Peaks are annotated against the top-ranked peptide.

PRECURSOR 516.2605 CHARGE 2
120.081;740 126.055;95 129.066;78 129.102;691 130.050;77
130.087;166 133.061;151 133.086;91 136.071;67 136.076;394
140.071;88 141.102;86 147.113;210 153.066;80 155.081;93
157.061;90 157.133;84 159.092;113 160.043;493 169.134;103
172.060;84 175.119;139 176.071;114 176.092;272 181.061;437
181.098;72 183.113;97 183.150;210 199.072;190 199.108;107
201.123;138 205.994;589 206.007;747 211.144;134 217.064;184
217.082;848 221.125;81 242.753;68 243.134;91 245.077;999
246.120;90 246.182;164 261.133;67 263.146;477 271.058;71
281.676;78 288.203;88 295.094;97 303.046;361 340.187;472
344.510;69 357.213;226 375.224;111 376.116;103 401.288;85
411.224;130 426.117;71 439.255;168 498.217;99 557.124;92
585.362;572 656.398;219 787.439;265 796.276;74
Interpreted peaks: 245.077 (b2), 217.082 (a2), 129.102 (y1-H2O), 585.362 (y5), 340.187 (internal PIE), 787.439 (y7), 357.213 (y3-H2O), 656.398 (y6), 147.113 (y1), 439.255 (internal PIEV), 130.087 (y1-NH3), 246.182 (y2), 411.224 (internal APIE), 375.224 (y3), 376.116 (b3)
Peptide call: DEMAPIEVK, 99%
Precursor mass error: +5.8 ppm
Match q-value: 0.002
From protein: 3-ketoacyl-CoA thiolase, mitochondrial (ACAA2, P42765)
Organism: Homo sapiens
Specificity: one end was not made by the enzyme
Order taken from the database: D1-E2, P5-I6

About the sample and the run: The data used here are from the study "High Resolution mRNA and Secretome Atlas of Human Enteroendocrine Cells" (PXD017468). Species of origin: Homo sapiens. The sample: material: organoid conditioned medium; treatment: forskolin; dose: 10 µM; time: 24 h secretion after 5 days differentiation; extract: 10 kDa filtrate, endogenous peptides. The protease here was trypsin. The peptide ions were fragmented by HCD; the mass spectrometer was Q Exactive HF.